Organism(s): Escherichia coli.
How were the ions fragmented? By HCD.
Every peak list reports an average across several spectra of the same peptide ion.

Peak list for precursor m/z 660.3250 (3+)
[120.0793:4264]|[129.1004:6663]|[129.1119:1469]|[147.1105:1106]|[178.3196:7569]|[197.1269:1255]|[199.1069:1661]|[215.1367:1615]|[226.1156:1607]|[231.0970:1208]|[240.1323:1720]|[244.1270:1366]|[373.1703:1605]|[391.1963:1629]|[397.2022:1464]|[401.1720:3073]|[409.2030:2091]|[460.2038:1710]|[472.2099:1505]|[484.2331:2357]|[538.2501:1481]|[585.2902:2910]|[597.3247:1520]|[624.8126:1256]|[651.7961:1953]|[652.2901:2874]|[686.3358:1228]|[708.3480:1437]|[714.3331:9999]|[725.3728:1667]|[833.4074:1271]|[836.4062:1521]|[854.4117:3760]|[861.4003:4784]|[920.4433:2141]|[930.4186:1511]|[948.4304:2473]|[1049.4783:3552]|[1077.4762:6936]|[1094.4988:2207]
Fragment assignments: y1 147.1105; y3 397.2022; y3²⁺ 199.1069; y4 484.2331; y6 725.3728; y7 854.4117; y1-H2O 129.1004; y6-NH3 708.3480; y7-H2O 836.4062; b4-H2O 409.2030; a2 197.1269
First choice: E[-18.0106]LTTEIDNNIEQISSYK 90%
Elemental formula: C85H135N21O33
Monoisotopic mass: 1977.9531 Da